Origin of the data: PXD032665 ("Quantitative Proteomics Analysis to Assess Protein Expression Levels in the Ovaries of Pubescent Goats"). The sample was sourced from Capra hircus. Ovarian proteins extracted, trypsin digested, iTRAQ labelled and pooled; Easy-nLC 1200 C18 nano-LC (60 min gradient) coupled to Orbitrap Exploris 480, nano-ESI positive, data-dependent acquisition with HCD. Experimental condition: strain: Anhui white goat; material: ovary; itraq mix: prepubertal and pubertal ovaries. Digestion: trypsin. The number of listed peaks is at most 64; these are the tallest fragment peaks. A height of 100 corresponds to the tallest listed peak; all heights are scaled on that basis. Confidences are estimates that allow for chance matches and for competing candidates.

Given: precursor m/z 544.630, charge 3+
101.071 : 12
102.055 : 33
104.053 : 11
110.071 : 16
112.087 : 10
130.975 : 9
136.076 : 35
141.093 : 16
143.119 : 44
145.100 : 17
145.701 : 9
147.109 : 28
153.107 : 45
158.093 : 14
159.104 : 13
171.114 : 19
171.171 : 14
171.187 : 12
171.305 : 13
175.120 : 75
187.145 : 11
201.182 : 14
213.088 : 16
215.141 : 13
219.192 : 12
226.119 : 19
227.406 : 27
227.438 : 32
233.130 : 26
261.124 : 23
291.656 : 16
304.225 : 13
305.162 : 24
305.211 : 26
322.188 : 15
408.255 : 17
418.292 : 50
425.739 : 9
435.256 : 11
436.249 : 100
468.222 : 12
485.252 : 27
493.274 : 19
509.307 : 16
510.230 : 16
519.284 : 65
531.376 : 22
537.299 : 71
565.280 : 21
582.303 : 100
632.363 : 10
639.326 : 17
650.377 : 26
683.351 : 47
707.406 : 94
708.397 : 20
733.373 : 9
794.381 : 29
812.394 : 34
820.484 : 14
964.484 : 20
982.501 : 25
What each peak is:
| m/z | ion |
|---|---|
| 436.249 | b1 |
| 582.303 | y4 |
| 707.406 | b4 |
| 175.120 | y1 |
| 537.299 | b2 |
| 519.284 | b2-H2O |
| 683.351 | y5 |
| 143.119 | int(LG-CO) |
| 136.076 | immonium Y |
| 812.394 | y6 |
| 102.055 | immonium E |
| 794.381 | y6-H2O |
| 485.252 | y3 |
| 650.377 | b3 |
| 305.211 | intact tag |
| 233.130 | int(PY-CO) |
| 982.501 | y8 |
| 305.162 | y2-NH3 |
| 261.124 | int(PY) |
| 565.280 | y4-NH3 |
| 964.484 | y8-H2O |
| 171.114 | int(LG) |
| 408.255 | a1 |
| 291.656 | y4²⁺ |
| 509.307 | a2 |
| 322.188 | y2 |
| 820.484 | b5 |
| 158.093 | y1-NH3 |
| 215.141 | int(TL) |
| 468.222 | y3-NH3 |
| 104.053 | immonium M |
| 187.145 | int(TL-CO) |
| 112.087 | immonium R-NH3 |
Peptide candidates:
1. (itraq8)-MTLGLETPYFR (99%)
Modifications: an iTRAQ 8-plex tag on the N-terminus | Elemental formula: C68[13C]7H118N17[15N]O20S | Backbone bonds with an ion: 10 of 10 | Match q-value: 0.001 | Specificity: one end was not made by the enzyme | Residues whose order the peaks leave open: none